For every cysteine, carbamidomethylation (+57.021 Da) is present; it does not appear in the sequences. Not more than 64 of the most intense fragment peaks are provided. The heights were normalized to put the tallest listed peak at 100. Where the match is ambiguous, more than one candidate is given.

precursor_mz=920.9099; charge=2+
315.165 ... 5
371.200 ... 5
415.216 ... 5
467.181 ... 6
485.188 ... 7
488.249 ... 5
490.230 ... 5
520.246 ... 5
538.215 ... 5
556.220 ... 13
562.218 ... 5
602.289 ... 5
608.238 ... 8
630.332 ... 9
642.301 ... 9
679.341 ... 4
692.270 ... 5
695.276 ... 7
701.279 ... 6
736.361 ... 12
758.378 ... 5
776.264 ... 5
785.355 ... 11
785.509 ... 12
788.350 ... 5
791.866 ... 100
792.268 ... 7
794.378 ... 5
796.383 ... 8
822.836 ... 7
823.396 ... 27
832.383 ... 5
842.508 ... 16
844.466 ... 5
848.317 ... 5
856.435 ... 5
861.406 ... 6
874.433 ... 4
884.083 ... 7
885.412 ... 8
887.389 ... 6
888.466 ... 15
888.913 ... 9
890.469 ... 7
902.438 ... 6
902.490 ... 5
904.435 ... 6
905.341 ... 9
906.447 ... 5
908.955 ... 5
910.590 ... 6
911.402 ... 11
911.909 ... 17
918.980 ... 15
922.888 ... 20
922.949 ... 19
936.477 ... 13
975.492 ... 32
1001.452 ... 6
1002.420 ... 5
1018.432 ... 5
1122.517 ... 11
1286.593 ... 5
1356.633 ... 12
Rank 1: EEPEAYM[Oxidation]SPAM[Oxidation]DAVLR (confidence 90%)
Formula: C77H121N19O29S2; Monoisotopic mass: 1839.8019 Da; Error: +1.8 ppm; Intensity explained: 40%; Cleavages seen: 6 of 15; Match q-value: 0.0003
Identified fragments: b4-H2O at 467.181; b4 at 485.188; y9^2+ at 488.249; b5-H2O at 538.215; b5 at 556.220; PEAYM[Oxidation] internal at 608.238; b6-H2O at 701.279; y14^2+ at 791.866; b7-H2O at 848.317; y8 at 888.466; precursor-CH4SO^2+ at 888.913; precursor-H2O^2+ at 911.909; y9 at 975.492; y10 at 1122.517; y12 at 1356.633

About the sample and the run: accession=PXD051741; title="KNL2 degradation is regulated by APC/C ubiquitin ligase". Source organism: Arabidopsis thaliana. Conditions of this sample: extract: IgG bead affinity purification, in-gel tryptic digest. Peptides were generated by digestion with trypsin. Data acquired on maXis.